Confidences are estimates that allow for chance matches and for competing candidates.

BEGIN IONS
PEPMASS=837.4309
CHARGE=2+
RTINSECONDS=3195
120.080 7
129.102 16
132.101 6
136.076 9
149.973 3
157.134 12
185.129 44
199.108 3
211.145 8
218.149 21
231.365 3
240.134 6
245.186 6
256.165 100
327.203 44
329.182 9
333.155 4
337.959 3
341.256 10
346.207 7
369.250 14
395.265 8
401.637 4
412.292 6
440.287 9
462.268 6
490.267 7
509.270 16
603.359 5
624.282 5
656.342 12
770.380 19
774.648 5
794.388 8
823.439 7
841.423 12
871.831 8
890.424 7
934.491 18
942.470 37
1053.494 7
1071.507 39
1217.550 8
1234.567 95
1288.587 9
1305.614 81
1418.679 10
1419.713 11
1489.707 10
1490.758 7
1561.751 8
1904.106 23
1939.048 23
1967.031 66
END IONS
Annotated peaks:
| m/z | ion |
|---|---|
| 218.149 | y2 +KA |
| 346.207 | y3 +Q |
| 509.270 | y4 +Y |
| 656.342 | y5 +F |
| 770.380 | y6 +N |
| 841.423 | y7 +A |
| 942.470 | y8 +T |
| 1071.507 | y9 +E |
| 1234.567 | y10 +Y |
| 1305.614 | y11 +A |
| 1418.679 | y12 +L |
| 1489.707 | y13 +A |
| 185.129 | b2 +IA |
| 256.165 | b3 +A |
| 369.250 | b4 +L |
| 440.287 | b5 +A |
| 603.359 | b6 +Y |
| 329.182 | y3-NH3 |
| 1053.494 | y9-H2O |
| 1217.550 | y10-NH3 |
| 1288.587 | y11-NH3 |
| 157.134 | a2 |
| 341.256 | a4 |
| 412.292 | a5 |
| 327.203 | int. AALA |
| 333.155 | int. ANF |
| 120.080 | imm. F |
| 136.076 | imm. Y |
ID: IAALAYETANFYQKA
Confidence: secure, 99%
Runners-up: none
Modified residues: none
Precursor error: +0.7 ppm
Backbone bonds with an ion: 12 of 14
Protein match: BRO1 domain-containing protein BROX (BROX, Q5VW32)
Residues: 209-223
Order not shown by the fragments: I1-A2, K14-A15

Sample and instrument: Species sampled: Homo sapiens. Experimental condition: strain: C1R.B*07:02; material: B-lymphoblastoid cells; genotype: transfected with HLA-B*07:02; treatment: uninfected; extract: HLA class I peptides immunopurified with W6/32 antibody; fraction: pool 3. Protease: none. MS used: Q Exactive.